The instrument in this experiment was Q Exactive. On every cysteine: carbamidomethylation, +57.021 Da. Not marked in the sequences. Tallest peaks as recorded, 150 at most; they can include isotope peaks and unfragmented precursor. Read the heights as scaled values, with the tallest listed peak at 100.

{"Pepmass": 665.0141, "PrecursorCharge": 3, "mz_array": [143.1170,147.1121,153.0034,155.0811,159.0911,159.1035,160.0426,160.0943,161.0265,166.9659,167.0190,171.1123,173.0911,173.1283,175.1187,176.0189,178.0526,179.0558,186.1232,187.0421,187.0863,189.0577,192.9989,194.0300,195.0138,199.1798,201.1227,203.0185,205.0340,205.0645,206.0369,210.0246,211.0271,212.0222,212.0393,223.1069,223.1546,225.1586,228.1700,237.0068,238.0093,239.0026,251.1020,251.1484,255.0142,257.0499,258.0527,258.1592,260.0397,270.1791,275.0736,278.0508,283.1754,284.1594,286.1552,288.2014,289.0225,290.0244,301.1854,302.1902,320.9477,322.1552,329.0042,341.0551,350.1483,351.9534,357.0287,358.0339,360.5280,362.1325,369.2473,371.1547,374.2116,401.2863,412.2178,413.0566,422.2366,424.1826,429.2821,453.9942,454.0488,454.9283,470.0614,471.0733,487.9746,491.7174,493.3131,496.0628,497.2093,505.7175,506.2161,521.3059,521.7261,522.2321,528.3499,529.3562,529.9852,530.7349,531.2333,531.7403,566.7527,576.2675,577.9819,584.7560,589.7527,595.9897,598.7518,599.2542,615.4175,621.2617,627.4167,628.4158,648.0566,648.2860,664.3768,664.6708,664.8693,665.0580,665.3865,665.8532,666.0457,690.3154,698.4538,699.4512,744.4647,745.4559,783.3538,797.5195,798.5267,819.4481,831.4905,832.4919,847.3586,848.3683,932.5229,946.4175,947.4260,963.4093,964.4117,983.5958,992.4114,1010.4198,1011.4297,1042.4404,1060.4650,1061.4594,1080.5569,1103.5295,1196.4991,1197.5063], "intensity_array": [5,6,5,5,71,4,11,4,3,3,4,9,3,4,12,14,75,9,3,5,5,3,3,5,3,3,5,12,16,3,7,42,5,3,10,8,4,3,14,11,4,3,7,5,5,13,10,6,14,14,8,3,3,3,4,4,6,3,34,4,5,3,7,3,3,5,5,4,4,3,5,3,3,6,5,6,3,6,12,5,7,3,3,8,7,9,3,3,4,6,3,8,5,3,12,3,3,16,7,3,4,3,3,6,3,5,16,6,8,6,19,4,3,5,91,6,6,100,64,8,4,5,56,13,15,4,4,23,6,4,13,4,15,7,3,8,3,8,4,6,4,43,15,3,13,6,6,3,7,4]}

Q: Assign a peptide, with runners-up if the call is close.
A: M(ox)GSGKGSPEYWVAVVKPGK - 99%

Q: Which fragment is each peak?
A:
147.1121,y1
159.0911,imm(W)
160.0943,imm(W)+i
186.1232,y2-H2O
205.0645,b2
270.1791,int VAV
283.1754,y3-H2O
284.1594,y3-NH3
301.1854,y3
302.1902,y3+i
369.2473,int VAVV
371.1547,int GSPE
424.1826,b9^2
429.2821,y4
505.7175,b10^2
506.2161,b10^2+i
528.3499,y5
529.3562,y5+i
589.7527,b11-H2O^2
598.7518,b11^2
599.2542,b11^2+i
621.2617,b7
627.4167,y6
628.4158,y6+i
648.2860,b12^2
698.4538,y7
699.4512,y7+i
783.3538,b9-CH4SO
797.5195,y8
798.5267,y8+i
847.3586,b9
848.3683,b9+i
946.4175,b10-CH4SO
947.4260,b10-CH4SO+i
983.5958,y9
992.4114,b10-H2O
1010.4198,b10
1011.4297,b10+i
1196.4991,b11
1197.5063,b11+i

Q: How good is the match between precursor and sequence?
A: theoretical_mz=665.0119; error=+3.3 ppm.

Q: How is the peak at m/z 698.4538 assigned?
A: m/z 698.4538 is due to y7, that is, the last 7 residues (AVVKPGK), charge 1+.

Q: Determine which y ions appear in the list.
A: y1, y3, y4, y5, y6, y7, y8 and y9.